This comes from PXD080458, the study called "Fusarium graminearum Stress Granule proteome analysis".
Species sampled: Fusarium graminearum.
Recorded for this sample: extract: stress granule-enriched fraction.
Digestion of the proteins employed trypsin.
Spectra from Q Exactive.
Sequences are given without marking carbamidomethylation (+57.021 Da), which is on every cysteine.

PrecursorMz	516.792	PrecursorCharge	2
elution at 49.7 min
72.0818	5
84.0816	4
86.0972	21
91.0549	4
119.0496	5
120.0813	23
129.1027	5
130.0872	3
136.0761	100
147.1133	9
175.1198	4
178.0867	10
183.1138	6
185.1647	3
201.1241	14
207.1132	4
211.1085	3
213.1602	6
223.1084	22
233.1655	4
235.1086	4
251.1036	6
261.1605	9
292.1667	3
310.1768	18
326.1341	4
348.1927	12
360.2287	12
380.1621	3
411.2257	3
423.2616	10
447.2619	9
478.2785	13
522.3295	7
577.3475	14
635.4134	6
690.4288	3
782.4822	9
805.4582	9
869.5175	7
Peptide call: YSFIVIYK
Assignment confidence: secure, 99%
PTMs: none
Elemental formula: C53H77N9O12
Share of listed intensity explained: 78%
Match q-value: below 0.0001
Source protein: Farnesyl pyrophosphate synthase ERG20 (ERG20, V6RG22)
Precursor neutral mass: 1031.569 Da
Interpreted peaks: 147.1133 y1, 310.1768 y2, 423.2616 y3, 522.3295 y4, 635.4134 y5, 782.4822 y6, 869.5175 y7, 251.1036 b2, 129.1027 y1-H2O, 130.0872 y1-NH3, 292.1667 y2-H2O, 380.1621 b3-H2O, 223.1084 a2, 185.1647 internal IV-CO, 207.1132 internal SF-CO, 213.1602 internal IV, 233.1655 internal FI-CO, 235.1086 internal SF, 261.1605 internal FI, 348.1927 internal SFI, 360.2287 internal FIV, 447.2619 internal SFIV, 72.0818 V immonium, 84.0816 K-NH3 immonium, 86.0972 L/I immonium, 120.0813 F immonium, 136.0761 Y immonium